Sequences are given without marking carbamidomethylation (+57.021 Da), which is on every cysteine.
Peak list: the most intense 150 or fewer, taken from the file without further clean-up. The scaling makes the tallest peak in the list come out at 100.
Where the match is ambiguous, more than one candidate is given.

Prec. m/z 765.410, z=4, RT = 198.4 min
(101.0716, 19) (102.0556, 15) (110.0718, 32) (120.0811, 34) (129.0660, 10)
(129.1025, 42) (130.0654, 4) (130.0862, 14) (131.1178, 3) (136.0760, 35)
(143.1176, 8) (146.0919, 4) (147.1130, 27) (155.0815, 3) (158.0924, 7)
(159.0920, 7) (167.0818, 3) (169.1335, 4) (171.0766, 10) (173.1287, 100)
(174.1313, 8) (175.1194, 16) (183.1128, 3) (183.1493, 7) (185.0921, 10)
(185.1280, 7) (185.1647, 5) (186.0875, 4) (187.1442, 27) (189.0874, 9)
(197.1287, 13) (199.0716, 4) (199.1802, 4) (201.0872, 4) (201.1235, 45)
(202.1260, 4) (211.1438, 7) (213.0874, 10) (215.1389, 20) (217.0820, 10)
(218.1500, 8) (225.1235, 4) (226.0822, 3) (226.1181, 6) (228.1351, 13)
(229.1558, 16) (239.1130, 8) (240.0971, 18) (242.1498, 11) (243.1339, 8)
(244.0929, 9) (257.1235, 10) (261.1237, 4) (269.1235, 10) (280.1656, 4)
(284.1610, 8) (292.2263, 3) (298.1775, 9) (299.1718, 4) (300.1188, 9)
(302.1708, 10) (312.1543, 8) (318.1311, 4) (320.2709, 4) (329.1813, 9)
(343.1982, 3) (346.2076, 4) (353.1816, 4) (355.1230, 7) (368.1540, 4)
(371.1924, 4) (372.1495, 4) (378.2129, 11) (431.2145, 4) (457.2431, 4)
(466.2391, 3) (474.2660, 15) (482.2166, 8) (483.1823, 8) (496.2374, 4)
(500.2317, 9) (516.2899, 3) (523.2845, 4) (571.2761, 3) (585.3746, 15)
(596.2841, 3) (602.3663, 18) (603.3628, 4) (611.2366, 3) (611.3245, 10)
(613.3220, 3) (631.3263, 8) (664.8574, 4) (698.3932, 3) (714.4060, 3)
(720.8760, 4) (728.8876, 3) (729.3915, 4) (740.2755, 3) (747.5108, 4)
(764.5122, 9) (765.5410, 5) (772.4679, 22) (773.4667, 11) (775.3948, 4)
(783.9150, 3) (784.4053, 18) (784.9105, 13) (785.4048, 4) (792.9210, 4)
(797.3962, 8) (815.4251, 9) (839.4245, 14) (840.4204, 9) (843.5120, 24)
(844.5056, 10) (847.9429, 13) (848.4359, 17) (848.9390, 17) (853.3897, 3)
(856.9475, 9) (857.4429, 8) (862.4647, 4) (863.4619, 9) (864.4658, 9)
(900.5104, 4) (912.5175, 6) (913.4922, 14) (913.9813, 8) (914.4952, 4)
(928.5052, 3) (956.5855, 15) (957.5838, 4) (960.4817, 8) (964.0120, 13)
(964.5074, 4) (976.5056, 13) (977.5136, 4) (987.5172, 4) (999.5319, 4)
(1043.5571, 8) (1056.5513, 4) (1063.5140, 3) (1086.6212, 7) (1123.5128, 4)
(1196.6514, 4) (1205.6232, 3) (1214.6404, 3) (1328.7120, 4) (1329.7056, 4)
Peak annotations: 101.0716 immonium Q, 102.0556 immonium E, 129.1025 y1-18, 130.0862 y1-17, 147.1130 y1, 173.1287 a2, 174.1313 a2 M+1, 183.1128 b2-18, 201.1235 b2, 202.1260 b2 M+1, 218.1500 y2, 242.1498 int LAG, 284.1610 b3-18, 299.1718 int LNA, 300.1188 int TSE-18, 302.1708 b3, 318.1311 int TSE, 329.1813 y3-17, 343.1982 int TIQ, 346.2076 y3, 371.1924 b4-18, 372.1495 int QQD, 431.2145 int LTSE, 457.2431 y4-17, 474.2660 y4, 500.2317 b5-18, 602.3663 y5, 613.3220 b6-18, 631.3263 b6, 664.8574 y12^2+, 728.8876 y13^2+, 729.3915 y13^2+ M+1, 772.4679 y7, 773.4667 y7 M+1, 783.9150 y14-18^2+, 784.4053 y14-17^2+, 784.9105 y14-17^2+ M+1, 792.9210 y14^2+, 843.5120 y8, 847.9429 y15-18^2+, 848.4359 y15-17^2+, 848.9390 y15-17^2+ M+1, 856.9475 y15^2+, 857.4429 y15^2+ M+1, 913.4922 y16^2+, 928.5052 b9-18, 956.5855 y9, 957.5838 y9 M+1, 964.0120 y17^2+, 964.5074 y17^2+ M+1, 999.5319 y18^2+, 1056.5513 y19^2+, 1196.6514 y11-17, 1205.6232 y22-17^2+, 1328.7120 y12, 1329.7056 y12 M+1
Proposed sequence: SLTSELTTLNATIQQQDQELAGLKQQAK at M+1 (highly likely, 90%)
Molecular formula: C129H221N37O48; Calculated mass: 3056.5990 Da; Protein: Nuclear mitotic apparatus protein 1 (NUMA1, Q14980); Residues: 502-529; Taxon: Homo sapiens; Neutral mass: 3057.611 Da (M+1 peak); Residues whose order the peaks leave open: S1-L2, S4-L6, T7-L9, D17-E19, G22-L23

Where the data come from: Sample from Homo sapiens. Sample details: material: peripheral blood mononuclear cells; treatment: untreated control; extract: nuclear proteins; method: Q Exactive LC-MS/MS. Fragmentation: HCD.